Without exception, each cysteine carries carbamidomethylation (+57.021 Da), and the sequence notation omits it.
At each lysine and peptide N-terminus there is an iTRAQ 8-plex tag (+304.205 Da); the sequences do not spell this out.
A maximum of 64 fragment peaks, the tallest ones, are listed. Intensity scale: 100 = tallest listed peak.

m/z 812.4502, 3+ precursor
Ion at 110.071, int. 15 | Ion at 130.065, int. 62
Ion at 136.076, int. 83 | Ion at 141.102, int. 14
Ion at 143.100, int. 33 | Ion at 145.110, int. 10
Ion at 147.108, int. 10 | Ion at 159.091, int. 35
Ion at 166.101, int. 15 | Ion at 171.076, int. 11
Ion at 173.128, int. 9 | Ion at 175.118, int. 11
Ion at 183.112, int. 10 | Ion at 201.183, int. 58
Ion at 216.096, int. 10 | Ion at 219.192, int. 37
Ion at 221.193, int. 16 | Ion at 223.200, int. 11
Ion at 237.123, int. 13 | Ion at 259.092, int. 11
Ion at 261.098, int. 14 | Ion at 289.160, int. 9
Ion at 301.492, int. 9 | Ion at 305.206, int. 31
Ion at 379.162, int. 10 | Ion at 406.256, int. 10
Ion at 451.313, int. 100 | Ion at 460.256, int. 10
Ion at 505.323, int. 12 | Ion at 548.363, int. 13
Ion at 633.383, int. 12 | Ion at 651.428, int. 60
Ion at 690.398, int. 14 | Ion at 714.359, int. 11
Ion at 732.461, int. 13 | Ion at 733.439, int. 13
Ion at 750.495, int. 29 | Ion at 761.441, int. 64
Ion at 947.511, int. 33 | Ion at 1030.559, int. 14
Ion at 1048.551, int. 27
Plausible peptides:
* TVAGGAWTYNTTSAVTVK: 0.99
Molecular formula: C95[13C]14H175N27[15N]2O33
Calculated mass: 2434.3317 Da
Precursor error: -1.2 ppm
Explained intensity: 51%
Annotation: 136.076 = imm(Y), 159.091 = imm(W), 216.096 = internal NT, 406.256 = b(1), 451.313 = y(1), 505.323 = b(2), 548.363 = a(3), 633.383 = b(4), 651.428 = y(3), 690.398 = b(5), 733.439 = a(6), 750.495 = y(4), 761.441 = b(6), 947.511 = b(7), 1030.559 = b(8)-H2O

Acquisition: Digestion of the proteins employed trypsin. MS/MS acquired on Q Exactive.